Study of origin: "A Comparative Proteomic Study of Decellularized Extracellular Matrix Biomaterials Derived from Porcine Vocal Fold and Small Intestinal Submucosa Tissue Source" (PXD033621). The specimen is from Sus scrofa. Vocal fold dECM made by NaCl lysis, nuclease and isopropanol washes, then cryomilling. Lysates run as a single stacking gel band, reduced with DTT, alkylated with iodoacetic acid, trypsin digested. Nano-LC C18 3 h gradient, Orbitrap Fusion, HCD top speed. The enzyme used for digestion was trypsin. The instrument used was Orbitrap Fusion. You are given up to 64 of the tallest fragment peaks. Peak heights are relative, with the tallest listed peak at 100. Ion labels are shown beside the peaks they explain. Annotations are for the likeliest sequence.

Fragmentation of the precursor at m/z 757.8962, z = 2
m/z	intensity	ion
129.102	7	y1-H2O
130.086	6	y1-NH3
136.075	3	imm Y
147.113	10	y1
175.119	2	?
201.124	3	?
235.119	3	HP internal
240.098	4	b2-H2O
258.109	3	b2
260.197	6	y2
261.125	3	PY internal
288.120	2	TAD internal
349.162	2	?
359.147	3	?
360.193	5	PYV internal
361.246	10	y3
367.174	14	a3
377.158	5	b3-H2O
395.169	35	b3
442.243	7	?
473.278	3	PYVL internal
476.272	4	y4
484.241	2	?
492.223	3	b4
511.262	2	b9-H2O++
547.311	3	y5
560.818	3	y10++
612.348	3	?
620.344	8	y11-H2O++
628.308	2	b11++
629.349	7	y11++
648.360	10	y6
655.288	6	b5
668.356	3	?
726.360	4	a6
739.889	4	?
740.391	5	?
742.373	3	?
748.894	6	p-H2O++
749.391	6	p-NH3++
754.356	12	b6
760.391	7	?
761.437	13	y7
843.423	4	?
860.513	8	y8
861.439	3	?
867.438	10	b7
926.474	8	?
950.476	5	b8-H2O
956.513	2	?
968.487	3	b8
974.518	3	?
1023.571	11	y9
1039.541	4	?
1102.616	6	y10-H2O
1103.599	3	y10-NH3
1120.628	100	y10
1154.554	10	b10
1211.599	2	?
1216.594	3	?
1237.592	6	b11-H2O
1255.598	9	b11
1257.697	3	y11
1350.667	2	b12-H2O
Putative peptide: [Formyl]-TQHPYVLTADTLK - 0.65; or T[Formyl]QHPYVLTADTLK - 0.20
These differ only in where the modification sits.
Observed mass: 1513.778 Da